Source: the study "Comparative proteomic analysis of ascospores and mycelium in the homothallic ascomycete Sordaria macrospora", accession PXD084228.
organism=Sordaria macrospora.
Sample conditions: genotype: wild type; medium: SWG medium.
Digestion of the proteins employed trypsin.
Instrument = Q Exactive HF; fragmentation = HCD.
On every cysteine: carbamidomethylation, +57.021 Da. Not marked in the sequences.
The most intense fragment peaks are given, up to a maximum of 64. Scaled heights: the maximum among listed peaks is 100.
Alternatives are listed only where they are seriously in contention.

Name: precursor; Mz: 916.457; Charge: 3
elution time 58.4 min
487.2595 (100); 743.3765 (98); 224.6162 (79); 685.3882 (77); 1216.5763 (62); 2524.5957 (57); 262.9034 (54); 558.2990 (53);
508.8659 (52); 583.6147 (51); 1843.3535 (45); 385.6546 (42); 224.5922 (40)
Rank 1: KTGEGVIPDFTIDSATGDSLGQAPQSR
Reliability: low
Next best: none
Observed mass: 2746.349 Da
Assigned peaks:
487.2595 (100) "y4"; 743.3765 (98) "y7"; 224.6162 (79) "none"; 685.3882 (77) "b7"; 1216.5763 (62) "y12"; 2524.5957 (57) "none"; 262.9034 (54) "none"; 558.2990 (53) "y5";
508.8659 (52) "none"; 583.6147 (51) "none"; 1843.3535 (45) "none"; 385.6546 (42) "none"; 224.5922 (40) "none"